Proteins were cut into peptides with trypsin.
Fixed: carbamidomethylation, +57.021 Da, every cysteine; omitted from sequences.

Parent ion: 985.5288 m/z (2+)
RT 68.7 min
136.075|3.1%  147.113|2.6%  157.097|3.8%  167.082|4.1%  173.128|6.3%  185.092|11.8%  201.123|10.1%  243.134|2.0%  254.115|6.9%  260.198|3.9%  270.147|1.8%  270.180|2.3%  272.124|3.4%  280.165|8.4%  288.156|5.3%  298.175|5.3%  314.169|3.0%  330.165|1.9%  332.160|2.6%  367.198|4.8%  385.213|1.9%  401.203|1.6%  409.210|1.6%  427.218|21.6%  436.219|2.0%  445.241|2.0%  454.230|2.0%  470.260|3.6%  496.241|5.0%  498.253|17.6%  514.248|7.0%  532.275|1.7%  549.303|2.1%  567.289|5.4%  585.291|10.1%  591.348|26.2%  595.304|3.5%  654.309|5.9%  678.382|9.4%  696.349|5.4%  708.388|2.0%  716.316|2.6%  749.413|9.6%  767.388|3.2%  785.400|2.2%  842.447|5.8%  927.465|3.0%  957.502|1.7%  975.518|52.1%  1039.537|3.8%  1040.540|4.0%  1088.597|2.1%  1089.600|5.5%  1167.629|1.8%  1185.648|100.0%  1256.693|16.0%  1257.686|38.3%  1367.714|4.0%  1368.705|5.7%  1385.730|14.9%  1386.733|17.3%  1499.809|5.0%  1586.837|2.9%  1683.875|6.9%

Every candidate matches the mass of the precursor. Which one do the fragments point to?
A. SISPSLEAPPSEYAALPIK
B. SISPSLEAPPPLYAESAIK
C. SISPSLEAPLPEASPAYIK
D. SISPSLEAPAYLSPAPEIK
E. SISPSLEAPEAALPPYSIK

It is C, SISPSLEAPLPEASPAYIK.

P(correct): 0.99
Assigned peaks: y1 = 147.11 | y2 = 260.20 | y5 = 591.35 | y6 = 678.38 | y7 = 749.41 | y9 = 975.52 | y10 = 1088.60 | y11 = 1185.65 | y12 = 1256.69 | y13 = 1385.73 | b2 = 201.12 | b3 = 288.16 | b4 = 385.21 | b8 = 785.40 | y9-H2O = 957.50 | y11-H2O = 1167.63 | y13-H2O = 1367.71 | y13-NH3 = 1368.71 | b3-H2O = 270.15 | b4-H2O = 367.20 | b5-H2O = 454.23 | b7-H2O = 696.35 | b8-H2O = 767.39 | a2 = 173.13 | SP-CO internal = 157.10 | SP-H2O internal = 167.08 | SP internal = 185.09 | LE internal = 243.13 | SPS-H2O internal = 254.12 | SPS internal = 272.12 | ISP-H2O internal = 280.17 | ISP internal = 298.18 | LEA internal = 314.17 | SLE internal = 330.17 | PAY internal = 332.16 | SLEA internal = 401.20 | PSLE internal = 427.22 | PAYI internal = 445.24 | PSLEA internal = 498.25 | PSLEAP internal = 595.30 | Imm-Y = 136.08 | y13 isotope = 1386.73